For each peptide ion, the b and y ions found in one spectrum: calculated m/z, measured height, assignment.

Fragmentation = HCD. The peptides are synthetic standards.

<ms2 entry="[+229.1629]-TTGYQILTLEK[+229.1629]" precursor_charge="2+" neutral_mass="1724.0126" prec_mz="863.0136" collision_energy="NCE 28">
<mz_array>331.218 376.276 432.266 489.287 505.318 618.402 652.350 697.908 719.450 780.409 832.534 893.493 945.618 1006.577 1073.677 1107.625 1220.709 1236.740 1293.762 1349.751 1394.809</mz_array>
<intensity_array>52.98 100.00 33.01 20.00 52.98 30.00 34.01 1.00 52.98 41.99 52.00 37.99 20.00 25.00 15.00 14.00 8.00 4.00 10.00 13.00 7.00</intensity_array>
<label>"b1" "y1" "b2" "b3" "y2" "y3" "b4" "y10++" "y4" "b5" "y5" "b6" "y6" "b7" "y7" "b8" "b9" "y8" "y9" "b10" "y10"</label>
</ms2>

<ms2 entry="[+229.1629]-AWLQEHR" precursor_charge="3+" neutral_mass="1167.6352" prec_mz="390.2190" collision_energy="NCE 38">
<mz_array>156.593 175.119 301.207 312.178 441.220 487.287 569.279 600.371 682.363 728.429</mz_array>
<intensity_array>6.00 52.98 100.00 45.00 15.00 62.01 15.00 8.00 2.00 1.00</intensity_array>
<label>"y2++" "y1" "b1" "y2" "y3" "b2" "y4" "b3" "y5" "b4"</label>
</ms2>

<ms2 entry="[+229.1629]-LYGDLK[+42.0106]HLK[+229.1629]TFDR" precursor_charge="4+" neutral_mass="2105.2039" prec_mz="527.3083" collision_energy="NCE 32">
<mz_array>175.119 382.559 439.261 448.264 476.956 504.806 523.657 538.262 549.811 563.339 573.335 606.353 644.705 658.388 678.366 791.450 800.954 961.556</mz_array>
<intensity_array>16.00 22.00 8.00 23.00 20.00 49.00 7.00 8.00 11.00 4.00 100.00 5.00 23.00 21.00 41.99 13.00 4.00 17.00</intensity_array>
<label>"y1" "y7+++" "y8+++" "y5++" "y9+++" "y6++" "b9+++" "y4" "b7++" "b3" "y7++" "b8++" "b12+++" "y8++" "b4" "b5" "y11++" "b6"</label>
</ms2>

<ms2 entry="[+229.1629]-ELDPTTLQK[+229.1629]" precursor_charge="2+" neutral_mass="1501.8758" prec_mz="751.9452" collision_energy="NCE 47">
<mz_array>359.213 376.276 472.297 504.334 587.324 617.418 684.377 718.466 785.424 819.514 886.472 916.567</mz_array>
<intensity_array>100.00 31.01 21.00 17.00 75.00 7.00 2.00 4.00 3.00 2.00 2.00 7.00</intensity_array>
<label>"b1" "y1" "b2" "y2" "b3" "y3" "b4" "y4" "b5" "y5" "b6" "y6"</label>
</ms2>